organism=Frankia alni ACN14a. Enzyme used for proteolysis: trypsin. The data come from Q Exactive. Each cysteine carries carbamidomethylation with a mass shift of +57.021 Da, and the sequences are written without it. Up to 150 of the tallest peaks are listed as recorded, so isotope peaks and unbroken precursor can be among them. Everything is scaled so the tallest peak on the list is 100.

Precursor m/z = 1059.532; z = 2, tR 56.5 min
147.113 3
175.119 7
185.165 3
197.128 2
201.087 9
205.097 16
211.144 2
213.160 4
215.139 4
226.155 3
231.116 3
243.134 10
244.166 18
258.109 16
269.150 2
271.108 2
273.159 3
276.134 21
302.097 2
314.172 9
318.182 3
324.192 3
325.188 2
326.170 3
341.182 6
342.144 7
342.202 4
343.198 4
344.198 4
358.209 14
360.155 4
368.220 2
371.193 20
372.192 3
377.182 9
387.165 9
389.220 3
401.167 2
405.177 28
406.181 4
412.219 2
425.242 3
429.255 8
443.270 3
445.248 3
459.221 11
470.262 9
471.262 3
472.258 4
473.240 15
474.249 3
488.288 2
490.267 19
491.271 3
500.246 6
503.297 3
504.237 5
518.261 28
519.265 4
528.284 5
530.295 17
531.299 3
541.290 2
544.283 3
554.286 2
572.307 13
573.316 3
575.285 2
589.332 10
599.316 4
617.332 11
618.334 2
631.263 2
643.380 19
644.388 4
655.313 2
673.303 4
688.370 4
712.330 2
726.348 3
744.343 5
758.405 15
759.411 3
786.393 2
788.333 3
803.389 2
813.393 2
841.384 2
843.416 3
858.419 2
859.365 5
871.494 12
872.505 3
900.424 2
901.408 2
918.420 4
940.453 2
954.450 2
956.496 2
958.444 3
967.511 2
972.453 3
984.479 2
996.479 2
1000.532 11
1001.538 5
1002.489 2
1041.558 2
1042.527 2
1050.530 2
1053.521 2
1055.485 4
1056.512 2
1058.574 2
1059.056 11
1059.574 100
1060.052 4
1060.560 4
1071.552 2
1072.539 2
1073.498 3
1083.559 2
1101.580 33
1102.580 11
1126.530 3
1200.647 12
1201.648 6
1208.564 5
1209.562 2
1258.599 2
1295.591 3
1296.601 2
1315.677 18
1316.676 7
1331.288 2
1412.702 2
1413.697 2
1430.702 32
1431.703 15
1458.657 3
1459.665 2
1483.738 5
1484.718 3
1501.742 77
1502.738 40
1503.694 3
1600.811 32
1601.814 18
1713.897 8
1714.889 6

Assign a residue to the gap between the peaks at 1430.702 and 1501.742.
The separation is 71.040, consistent with alanine (A) at residue mass 71.037.

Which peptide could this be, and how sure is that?
* FGAELVADDVTELDLTANPK: 0.99

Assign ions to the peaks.
147.113 y1, 185.165 internal LV-CO, 197.128 internal LT-H2O, 201.087 internal AE, 205.097 b2, 213.160 internal LV, 215.139 internal LT, 226.155 y2-H2O, 243.134 internal EL, 244.166 y2, 258.109 internal GAE, 276.134 b3, 302.097 internal ADD, 314.172 internal AEL, 324.192 internal ELV-H2O, 341.182 y3-NH3, 342.202 internal ELV, 358.209 y3, 371.193 internal GAEL, 377.182 a4, 387.165 b4-H2O, 401.167 internal VADD, 405.177 b4, 406.181 b4 isotope, 412.219 y4-NH3, 490.267 a5, 491.271 a5 isotope, 500.246 b5-H2O, 518.261 b5, 519.265 b5 isotope, 530.295 y5, 531.299 y5 isotope, 589.332 a6, 599.316 b6-H2O, 617.332 b6, 618.334 b6 isotope, 643.380 y6, 644.388 y6 isotope, 688.370 b7, 758.405 y7, 759.411 y7 isotope, 803.389 b8, 871.494 y8, 872.505 y8 isotope, 918.420 b9, 1000.532 y9, 1001.538 y9 isotope, 1050.530 precursor-H2O^2, 1101.580 y10, 1102.580 y10 isotope, 1200.647 y11, 1201.648 y11 isotope, 1315.677 y12, 1316.676 y12 isotope, 1412.702 y13-H2O, 1413.697 y13-H2O isotope, 1430.702 y13, 1431.703 y13 isotope, 1483.738 y14-H2O, 1484.718 y14-NH3, 1501.742 y14, 1502.738 y14 isotope, 1600.811 y15, 1601.814 y15 isotope, 1713.897 y16, 1714.889 y16 isotope

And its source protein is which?
Thioredoxin reductase (trxB, Q0RAP6), residues 72 to 91.

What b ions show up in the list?
b2, b3, b4, b5, b6, b7, b8 and b9.